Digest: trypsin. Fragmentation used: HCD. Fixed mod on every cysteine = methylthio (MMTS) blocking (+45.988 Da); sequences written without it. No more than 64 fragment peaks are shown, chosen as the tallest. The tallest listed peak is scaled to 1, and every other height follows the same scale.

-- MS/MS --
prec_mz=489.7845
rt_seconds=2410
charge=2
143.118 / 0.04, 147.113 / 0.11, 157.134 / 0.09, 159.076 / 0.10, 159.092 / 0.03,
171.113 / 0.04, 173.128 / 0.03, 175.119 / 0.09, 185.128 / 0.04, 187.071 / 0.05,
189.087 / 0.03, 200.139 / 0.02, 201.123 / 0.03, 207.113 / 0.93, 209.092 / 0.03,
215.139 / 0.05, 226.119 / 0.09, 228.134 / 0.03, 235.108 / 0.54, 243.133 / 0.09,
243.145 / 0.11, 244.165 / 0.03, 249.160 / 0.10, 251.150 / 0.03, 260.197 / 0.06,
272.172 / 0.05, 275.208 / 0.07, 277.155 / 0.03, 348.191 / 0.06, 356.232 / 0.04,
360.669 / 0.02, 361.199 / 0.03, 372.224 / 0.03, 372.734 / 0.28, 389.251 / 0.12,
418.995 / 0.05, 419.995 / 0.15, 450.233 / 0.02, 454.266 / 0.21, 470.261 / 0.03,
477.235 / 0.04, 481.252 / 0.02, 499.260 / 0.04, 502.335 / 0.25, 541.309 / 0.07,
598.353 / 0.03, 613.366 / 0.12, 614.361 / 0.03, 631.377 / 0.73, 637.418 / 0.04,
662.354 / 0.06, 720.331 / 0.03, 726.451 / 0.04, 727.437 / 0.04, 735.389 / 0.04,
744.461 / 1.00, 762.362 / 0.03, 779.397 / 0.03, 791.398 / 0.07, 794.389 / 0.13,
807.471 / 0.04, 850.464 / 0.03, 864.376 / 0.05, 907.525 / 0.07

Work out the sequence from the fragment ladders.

A precursor at m/z 489.7845 with charge 2+ means a neutral mass of 977.554 Da.

Beginning at water plus a proton (19.018), read the y ions from the C-terminus:
y1 147.113: +128.095 = K
y2 275.208: +128.095 = K
y3 389.251: +114.043 = N
y4 502.335: +113.084 = L/I
y5 631.377: +129.042 = E
y6 744.461: +113.084 = L/I
y7 907.525: +163.064 = Y
From the final y ion to the full peptide (MH+): 71.04 = A

b ladder from the N-terminus, baseline proton = 1.007:
b2 235.108: +234.101 = a gap, perhaps A + Y, or F + S, or H + P
b3 348.191: +113.083 = L/I
b4 477.235: +129.044 = E

The matched peptide reads AYIEINKK and has a calculated mass of 977.555 Da. The ladders do not distinguish L from I.

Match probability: 0.99
Peak assignments: 147.113 y1, 275.208 y2, 389.251 y3, 502.335 y4, 631.377 y5, 744.461 y6, 372.734 y6++, 907.525 y7, 454.266 y7++, 235.108 b2, 348.191 b3, 477.235 b4, 372.224 y3-NH3, 613.366 y5-H2O, 726.451 y6-H2O, 727.437 y6-NH3, 207.113 a2, 200.139 internal-IN-CO, 215.139 internal-IE-CO, 228.134 internal-IN, 243.133 internal-IE, 243.145 internal-NK, 249.160 internal-YI-CO, 277.155 internal-YI, 356.232 internal-INK, 470.261 internal-IEIN